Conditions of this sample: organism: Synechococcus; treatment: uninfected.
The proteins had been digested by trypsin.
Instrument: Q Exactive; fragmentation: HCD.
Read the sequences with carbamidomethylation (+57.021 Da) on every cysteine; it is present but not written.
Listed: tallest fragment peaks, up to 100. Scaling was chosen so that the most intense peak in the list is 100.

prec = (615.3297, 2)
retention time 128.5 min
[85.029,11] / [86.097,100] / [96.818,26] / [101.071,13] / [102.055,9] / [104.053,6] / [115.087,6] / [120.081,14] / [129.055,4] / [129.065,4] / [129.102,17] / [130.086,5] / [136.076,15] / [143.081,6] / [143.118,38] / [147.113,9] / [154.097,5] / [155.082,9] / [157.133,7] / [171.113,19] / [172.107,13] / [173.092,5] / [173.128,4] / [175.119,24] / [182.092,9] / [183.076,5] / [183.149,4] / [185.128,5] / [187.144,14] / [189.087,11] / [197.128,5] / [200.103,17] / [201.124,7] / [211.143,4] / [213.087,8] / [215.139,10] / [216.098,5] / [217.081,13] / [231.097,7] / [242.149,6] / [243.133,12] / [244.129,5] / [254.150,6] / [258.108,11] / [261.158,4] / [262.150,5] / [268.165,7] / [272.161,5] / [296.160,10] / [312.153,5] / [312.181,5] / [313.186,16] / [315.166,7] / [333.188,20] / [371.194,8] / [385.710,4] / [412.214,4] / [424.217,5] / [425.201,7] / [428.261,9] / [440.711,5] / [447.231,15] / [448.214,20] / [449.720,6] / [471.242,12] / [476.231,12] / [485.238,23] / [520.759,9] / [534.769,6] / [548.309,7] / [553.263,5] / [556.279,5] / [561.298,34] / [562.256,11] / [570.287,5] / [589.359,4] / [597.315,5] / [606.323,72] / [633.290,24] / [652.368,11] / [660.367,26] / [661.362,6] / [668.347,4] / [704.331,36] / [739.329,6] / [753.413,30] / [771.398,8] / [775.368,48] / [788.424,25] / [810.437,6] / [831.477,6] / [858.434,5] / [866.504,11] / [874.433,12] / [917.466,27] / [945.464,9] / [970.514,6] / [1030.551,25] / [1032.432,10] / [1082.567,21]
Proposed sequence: QALEQVLDASR - 0.99
Theoretical neutral mass: 1228.6412 Da | Error: +3.0 ppm | Neutral mass: 1228.645 Da
Ions assigned:
y1: 175.119
y2: 262.150
y3: 333.188
y4: 448.214
y5: 561.298
y6: 660.367
y7: 788.424
y8: 917.466
y9: 1030.551
b2: 200.103
b3: 313.186
b5: 570.287
y7-NH3: 771.398
y7-H2O^2: 385.710
b2-H2O: 182.092
b2-NH3: 183.076
b3-NH3: 296.160
b4-H2O: 424.217
b4-NH3: 425.201
b5-NH3: 553.263
a1: 101.071
a2: 172.107
precursor-H2O^2: 606.323
internal-LEQ: 371.194
imm. L/I: 86.097
imm. E: 102.055